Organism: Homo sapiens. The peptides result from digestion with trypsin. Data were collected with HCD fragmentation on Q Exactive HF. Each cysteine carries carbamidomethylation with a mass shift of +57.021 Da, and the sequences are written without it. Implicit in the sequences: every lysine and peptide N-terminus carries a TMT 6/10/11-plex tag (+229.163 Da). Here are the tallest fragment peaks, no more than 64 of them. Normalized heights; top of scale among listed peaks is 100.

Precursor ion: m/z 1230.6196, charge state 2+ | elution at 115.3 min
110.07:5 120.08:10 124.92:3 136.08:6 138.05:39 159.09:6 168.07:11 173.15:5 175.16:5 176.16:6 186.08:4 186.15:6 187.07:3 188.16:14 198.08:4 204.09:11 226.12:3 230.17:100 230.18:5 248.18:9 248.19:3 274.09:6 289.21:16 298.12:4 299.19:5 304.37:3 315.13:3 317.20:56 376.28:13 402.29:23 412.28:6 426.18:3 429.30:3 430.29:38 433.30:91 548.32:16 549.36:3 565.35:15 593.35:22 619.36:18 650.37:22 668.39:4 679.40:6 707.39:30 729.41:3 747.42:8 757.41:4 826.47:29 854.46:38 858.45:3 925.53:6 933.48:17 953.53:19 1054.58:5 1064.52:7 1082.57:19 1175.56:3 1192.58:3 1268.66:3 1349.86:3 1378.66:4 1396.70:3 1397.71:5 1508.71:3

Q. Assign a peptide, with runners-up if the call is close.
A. SLYGGFVEWQMGEQADGK
Probability correct: 99%

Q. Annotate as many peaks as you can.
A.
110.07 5 ?
120.08 10 immonium F
124.92 3 ?
136.08 6 immonium Y
138.05 39 ?
159.09 6 immonium W
168.07 11 ?
173.15 5 ?
175.16 5 ?
176.16 6 ?
186.08 4 ?
186.15 6 ?
187.07 3 GE internal
188.16 14 ?
198.08 4 ?
204.09 11 ?
226.12 3 ?
230.17 100 cleaved tag
230.18 5 ?
248.18 9 ?
248.19 3 ?
274.09 6 ?
289.21 16 a1+
298.12 4 ?
299.19 5 ?
304.37 3 ?
315.13 3 GEQ internal
317.20 56 b1+
376.28 13 y1+
402.29 23 a2+
412.28 6 b2-H2O+
426.18 3 ?
429.30 3 ?
430.29 38 b2+
433.30 91 y2+
548.32 16 y3+
549.36 3 ?
565.35 15 a3+
593.35 22 b3+
619.36 18 y4+
650.37 22 b4+
668.39 4 ?
679.40 6 a5+
707.39 30 b5+
729.41 3 y5-H2O+
747.42 8 y5+
757.41 4 ?
826.47 29 a6+
854.46 38 b6+
858.45 3 y6-H2O+
925.53 6 a7+
933.48 17 y7+
953.53 19 b7+
1054.58 5 a8+
1064.52 7 y8+
1082.57 19 b8+
1175.56 3 y9-NH3+
1192.58 3 y9+
1268.66 3 b9+
1349.86 3 ?
1378.66 4 y10+
1396.70 3 b10+
1397.71 5 b10+ 13C
1508.71 3 ?

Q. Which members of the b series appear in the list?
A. b1, b2, b3, b4, b5, b6, b7, b8, b9 and b10.

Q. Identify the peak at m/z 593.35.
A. That peak, m/z 593.35, is b3+: the first 3 residues (SLY), charge 1+.

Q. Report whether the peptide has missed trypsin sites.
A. No.